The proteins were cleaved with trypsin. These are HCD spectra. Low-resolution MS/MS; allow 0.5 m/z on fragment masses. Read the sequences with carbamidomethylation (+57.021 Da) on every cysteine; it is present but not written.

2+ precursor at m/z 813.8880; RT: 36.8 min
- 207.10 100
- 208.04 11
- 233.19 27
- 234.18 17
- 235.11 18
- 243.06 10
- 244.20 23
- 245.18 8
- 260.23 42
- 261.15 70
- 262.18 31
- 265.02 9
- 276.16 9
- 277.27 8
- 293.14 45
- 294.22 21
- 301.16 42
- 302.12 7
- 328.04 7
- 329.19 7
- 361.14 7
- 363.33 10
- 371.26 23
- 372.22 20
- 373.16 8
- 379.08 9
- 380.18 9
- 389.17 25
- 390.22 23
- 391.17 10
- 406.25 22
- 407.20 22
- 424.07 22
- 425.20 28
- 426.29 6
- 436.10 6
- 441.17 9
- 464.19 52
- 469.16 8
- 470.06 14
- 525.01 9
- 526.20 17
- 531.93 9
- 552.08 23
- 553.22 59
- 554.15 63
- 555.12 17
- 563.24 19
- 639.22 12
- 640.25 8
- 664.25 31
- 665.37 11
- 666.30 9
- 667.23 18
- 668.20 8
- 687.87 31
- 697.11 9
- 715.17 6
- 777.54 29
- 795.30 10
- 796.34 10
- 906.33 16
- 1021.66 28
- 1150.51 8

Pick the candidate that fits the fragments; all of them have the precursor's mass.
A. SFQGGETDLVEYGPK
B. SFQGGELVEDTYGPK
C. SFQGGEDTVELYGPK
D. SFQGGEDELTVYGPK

D, that is, SFQGGEDELTVYGPK. Ion matches (b and y): 8 for A, 8 for B, 9 for C and 13 for D.

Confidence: 99%
Peak identities: 207.10 is a(2), 235.11 is b(2), 244.20 is y(2), 301.16 is y(3), 363.33 is b(3), 389.17 is y(7)++, 464.19 is y(4), 563.24 is y(5), 664.25 is y(6), 665.37 is y(6) isotope, 697.11 is y(13)++, 777.54 is y(7), 906.33 is y(8), 1021.66 is y(9), 1150.51 is y(10)